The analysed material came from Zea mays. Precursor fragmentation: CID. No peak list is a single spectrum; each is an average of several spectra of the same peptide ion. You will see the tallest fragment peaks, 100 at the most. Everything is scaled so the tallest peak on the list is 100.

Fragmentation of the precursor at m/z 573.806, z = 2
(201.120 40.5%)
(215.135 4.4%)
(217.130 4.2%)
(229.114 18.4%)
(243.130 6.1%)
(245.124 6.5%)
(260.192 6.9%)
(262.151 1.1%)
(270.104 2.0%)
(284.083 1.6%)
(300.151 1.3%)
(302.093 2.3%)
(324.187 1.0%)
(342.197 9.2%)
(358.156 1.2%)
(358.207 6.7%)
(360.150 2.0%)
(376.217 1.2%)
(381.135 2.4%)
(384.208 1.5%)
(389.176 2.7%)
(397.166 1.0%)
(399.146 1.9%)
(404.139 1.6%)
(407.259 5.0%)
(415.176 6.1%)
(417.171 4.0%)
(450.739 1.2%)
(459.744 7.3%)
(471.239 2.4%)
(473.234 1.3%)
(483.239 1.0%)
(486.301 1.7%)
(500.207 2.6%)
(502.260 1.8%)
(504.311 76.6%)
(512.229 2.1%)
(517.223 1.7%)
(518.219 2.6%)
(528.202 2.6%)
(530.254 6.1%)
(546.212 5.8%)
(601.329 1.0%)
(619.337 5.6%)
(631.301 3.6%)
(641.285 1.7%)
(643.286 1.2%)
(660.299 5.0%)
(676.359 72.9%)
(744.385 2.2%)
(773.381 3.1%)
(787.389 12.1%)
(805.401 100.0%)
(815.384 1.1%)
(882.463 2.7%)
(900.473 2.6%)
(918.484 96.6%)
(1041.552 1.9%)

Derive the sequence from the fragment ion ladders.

The precursor has m/z 573.806 and charge 2+, which gives a neutral mass of 1145.597 Da.

y series from the C-terminal end, starting value H2O + H+ (19.018):
y2 260.192: +241.174 = a gap that fits K + L/I (order open)
y3 407.259: +147.067 = F
y4 504.311: +97.052 = P
y5 619.337: +115.026 = D
y6 676.359: +57.022 = G
y7 805.401: +129.042 = E
y8 918.484: +113.083 = L/I
Delta mass, final y ion to intact peptide (MH+): 228.12 = a gap that fits D + L/I, or E + V (order open)

The b-ion series, read from the N-terminus, with a start of 1.007 (one proton):
b2 229.114: +228.107 = a gap that fits D + L/I, or E + V, or M + P (order open)
b3 342.197: +113.083 = L/I
b4 471.239: +129.042 = E
b6 643.286: +172.047 = a gap that fits D + G (order open)

From these steps alone: [gap 228.107]LEGDPF[gap 241.174]. Each L may be isoleucine.

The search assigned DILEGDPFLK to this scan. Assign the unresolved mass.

228.107: DI, 228.111 by calculation
241.174: LK, 241.179 by calculation
Peptide mass: 1145.597 Da (calculated).

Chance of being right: 99%
Peak annotations: 201.120 is a2 | 215.135 is int LE-CO | 217.130 is int PF-CO | 229.114 is b2 | 243.130 is int LE | 245.124 is int PF | 260.192 is y2 | 270.104 is int GDP | 284.083 is int EGD-H2O | 300.151 is int LEG | 302.093 is int EGD | 324.187 is b3-H2O | 342.197 is b3 | 358.207 is int PFL | 360.150 is int DPF | 399.146 is int EGDP | 407.259 is y3 | 415.176 is int LEGD | 417.171 is int GDPF | 450.739 is y8-H2O++ | 459.744 is y8++ | 471.239 is b4 | 473.234 is int DPFL | 486.301 is y4-H2O | 504.311 is y4 | 601.329 is y5-H2O | 619.337 is y5 | 643.286 is b6 | 676.359 is y6 | 787.389 is y7-H2O | 805.401 is y7 | 900.473 is y8-H2O | 918.484 is y8